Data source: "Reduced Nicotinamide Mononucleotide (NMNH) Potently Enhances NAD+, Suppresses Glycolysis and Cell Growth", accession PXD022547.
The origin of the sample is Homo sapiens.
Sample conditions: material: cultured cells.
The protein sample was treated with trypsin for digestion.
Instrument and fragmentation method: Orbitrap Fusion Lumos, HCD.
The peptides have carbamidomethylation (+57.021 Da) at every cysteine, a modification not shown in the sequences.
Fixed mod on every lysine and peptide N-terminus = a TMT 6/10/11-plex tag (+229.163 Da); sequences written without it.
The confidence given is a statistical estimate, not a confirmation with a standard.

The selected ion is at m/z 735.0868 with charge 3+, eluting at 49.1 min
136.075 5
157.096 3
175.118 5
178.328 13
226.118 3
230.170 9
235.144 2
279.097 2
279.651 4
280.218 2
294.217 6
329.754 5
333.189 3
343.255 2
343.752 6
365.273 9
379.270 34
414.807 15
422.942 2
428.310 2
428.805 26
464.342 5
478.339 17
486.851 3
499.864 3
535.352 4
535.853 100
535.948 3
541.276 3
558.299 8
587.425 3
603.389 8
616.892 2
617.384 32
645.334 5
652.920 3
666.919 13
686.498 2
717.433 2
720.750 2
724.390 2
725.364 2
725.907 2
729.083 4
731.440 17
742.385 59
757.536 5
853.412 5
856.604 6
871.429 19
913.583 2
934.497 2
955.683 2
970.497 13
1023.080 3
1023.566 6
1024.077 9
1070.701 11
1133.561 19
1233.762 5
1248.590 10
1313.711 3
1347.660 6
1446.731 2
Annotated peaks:
175.118 → y1
333.189 → y3
558.299 → y5
279.651 → y5^2
645.334 → y6
742.385 → y7
871.429 → y8
970.497 → y9
1133.561 → y10
1248.590 → y11
1347.660 → y12
1446.731 → y13
587.425 → b1
294.217 → b1^2
686.498 → b2
343.752 → b2^2
757.536 → b3
379.270 → b3^2
856.604 → b4
428.805 → b4^2
478.339 → b5^2
1070.701 → b6
535.853 → b6^2
1233.762 → b7
617.384 → b7^2
666.919 → b8^2
731.440 → b9^2
541.276 → y5-NH3
725.364 → y7-NH3
853.412 → y8-H2O
729.083 → precursor-H2O^3
226.118 → int PQ
279.097 → int DY
136.075 → Y immonium
230.170 → tag ion
Ranked matches:
* KVAVVDYVEPSPQGTR | 0.99
Modifications: only the fixed ones; Elemental formula: C93[13C]8H165N23[15N]2O29; Monoisotopic mass: 2202.2414 Da; Explained intensity: 80%; Bond coverage: 13 of 15; Protein: Thioredoxin reductase 2, mitochondrial (TXNRD2, Q9NNW7); Residues: 64-79; Organism: Homo sapiens; Precursor neutral mass: 2202.239 Da; Order not fixed by the main ion series: P12-Q13, G14-T15